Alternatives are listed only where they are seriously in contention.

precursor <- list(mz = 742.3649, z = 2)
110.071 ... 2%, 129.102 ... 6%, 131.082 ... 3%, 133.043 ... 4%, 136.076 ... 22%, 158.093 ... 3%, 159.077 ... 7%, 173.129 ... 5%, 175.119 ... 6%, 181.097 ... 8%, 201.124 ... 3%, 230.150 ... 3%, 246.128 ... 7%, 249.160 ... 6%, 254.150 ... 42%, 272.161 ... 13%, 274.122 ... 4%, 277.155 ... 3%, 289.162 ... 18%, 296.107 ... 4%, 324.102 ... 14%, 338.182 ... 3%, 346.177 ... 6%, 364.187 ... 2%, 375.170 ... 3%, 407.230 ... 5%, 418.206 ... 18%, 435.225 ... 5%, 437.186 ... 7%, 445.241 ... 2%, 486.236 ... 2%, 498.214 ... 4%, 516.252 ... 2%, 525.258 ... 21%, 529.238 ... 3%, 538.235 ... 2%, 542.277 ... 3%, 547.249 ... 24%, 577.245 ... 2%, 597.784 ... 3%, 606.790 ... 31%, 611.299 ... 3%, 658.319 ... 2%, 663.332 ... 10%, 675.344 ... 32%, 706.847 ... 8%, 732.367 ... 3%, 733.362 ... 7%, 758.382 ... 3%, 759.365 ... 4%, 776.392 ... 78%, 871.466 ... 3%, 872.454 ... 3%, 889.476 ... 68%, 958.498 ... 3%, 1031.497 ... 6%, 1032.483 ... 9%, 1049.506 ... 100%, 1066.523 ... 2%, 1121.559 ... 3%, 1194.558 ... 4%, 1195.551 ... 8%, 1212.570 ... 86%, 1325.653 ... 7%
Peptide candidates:
#1 ASIYC[Carbamidomethyl]LTKEEGGR (prob. 99%)
Molecular formula: C62H102N18O22S; Calculated monoisotopic mass: 1482.7137 Da; Residues whose order the peaks leave open: none
Assigned peaks:
110.071 ... 2% (none), 129.102 ... 6% (none), 131.082 ... 3% (a2), 133.043 ... 4% (imm. C(cam)), 136.076 ... 22% (imm. Y), 158.093 ... 3% (y1-NH3), 159.077 ... 7% (b2), 173.129 ... 5% (SI-CO internal), 175.119 ... 6% (y1), 181.097 ... 8% (none), 201.124 ... 3% (SI internal), 230.150 ... 3% (TK internal), 246.128 ... 7% (C[Carbamidomethyl]L-CO internal), 249.160 ... 6% (IY-CO internal), 254.150 ... 42% (b3-H2O), 272.161 ... 13% (b3), 274.122 ... 4% (C[Carbamidomethyl]L internal), 277.155 ... 3% (IY internal), 289.162 ... 18% (y3), 296.107 ... 4% (YC[Carbamidomethyl]-CO internal), 324.102 ... 14% (YC[Carbamidomethyl] internal), 338.182 ... 3% (none), 346.177 ... 6% (SIY-H2O internal), 364.187 ... 2% (SIY internal), 375.170 ... 3% (C[Carbamidomethyl]LT internal), 407.230 ... 5% (a4), 418.206 ... 18% (y4), 435.225 ... 5% (b4), 437.186 ... 7% (IYC[Carbamidomethyl] internal), 445.241 ... 2% (y8^2), 486.236 ... 2% (none), 498.214 ... 4% (none), 516.252 ... 2% (y9-H2O^2), 525.258 ... 21% (y9^2), 529.238 ... 3% (y5-H2O), 538.235 ... 2% (YC[Carbamidomethyl]LT internal), 542.277 ... 3% (none), 547.249 ... 24% (y5), 577.245 ... 2% (b5-H2O), 597.784 ... 3% (y10-H2O^2), 606.790 ... 31% (y10^2), 611.299 ... 3% (none), 658.319 ... 2% (y6-NH3), 663.332 ... 10% (y11^2), 675.344 ... 32% (y6), 706.847 ... 8% (y12^2), 732.367 ... 3% (none), 733.362 ... 7% (p-H2O^2), 758.382 ... 3% (y7-H2O), 759.365 ... 4% (y7-NH3), 776.392 ... 78% (y7), 871.466 ... 3% (y8-H2O), 872.454 ... 3% (y8-NH3), 889.476 ... 68% (y8), 958.498 ... 3% (none), 1031.497 ... 6% (y9-H2O), 1032.483 ... 9% (y9-NH3), 1049.506 ... 100% (y9), 1066.523 ... 2% (b9), 1121.559 ... 3% (none), 1194.558 ... 4% (y10-H2O), 1195.551 ... 8% (none), 1212.570 ... 86% (y10), 1325.653 ... 7% (y11)

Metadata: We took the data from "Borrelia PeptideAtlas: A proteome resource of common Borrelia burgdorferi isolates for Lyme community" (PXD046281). This one is from Borreliella burgdorferi. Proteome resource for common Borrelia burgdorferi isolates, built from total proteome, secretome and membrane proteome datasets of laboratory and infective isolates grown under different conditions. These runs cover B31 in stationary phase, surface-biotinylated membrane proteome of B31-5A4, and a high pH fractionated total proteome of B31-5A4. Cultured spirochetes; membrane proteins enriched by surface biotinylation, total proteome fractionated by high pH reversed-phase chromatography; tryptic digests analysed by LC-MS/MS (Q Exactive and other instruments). Recorded for this sample: run type: fraction series; strain: B31-5A4; extract: total proteome, high pH reversed-phase fractionation; fraction: fraction 1.